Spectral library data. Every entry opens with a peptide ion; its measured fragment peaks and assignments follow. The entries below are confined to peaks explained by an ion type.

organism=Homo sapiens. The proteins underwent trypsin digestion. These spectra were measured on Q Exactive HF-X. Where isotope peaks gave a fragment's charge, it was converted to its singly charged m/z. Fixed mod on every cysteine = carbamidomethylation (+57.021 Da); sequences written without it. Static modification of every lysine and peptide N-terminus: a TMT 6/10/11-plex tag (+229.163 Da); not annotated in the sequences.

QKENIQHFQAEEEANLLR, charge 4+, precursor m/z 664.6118
101.07,7 "Imm-Q"
102.06,7 "Imm-E"
110.07,69 "Imm-H"
112.09,3 "Imm-R-NH3"
120.08,33 "Imm-F"
158.09,4 "y1-NH3"
175.12,27 "y1"
230.17,39 "intact tag"
241.08,3 "int EE-H2O"
259.09,3 "int EE"
276.14,4 "int FQ"
285.14,3 "int HF"
288.20,4 "y2"
715.41,7 "y6"
715.49,4 "b2"
844.46,10 "y7"
844.53,8 "b3"
930.58,5 "a4"
958.58,56 "b4"
973.50,10 "y8"
1043.67,24 "a5"
1044.53,20 "y9"
1071.66,37 "b5"
1155.57,9 "y10-NH3"
1171.73,33 "a6"
1172.59,9 "y10"
1182.69,3 "b6-NH3"
1199.72,100 "b6"
1308.78,14 "a7"
1319.66,4 "y11"
1319.75,4 "b7-NH3"
1336.78,28 "b7"
1455.85,6 "a8"
1483.85,7 "b8"
1611.91,11 "b9"
1682.94,3 "b10"
1941.03,3 "b12"
Confidence: almost certain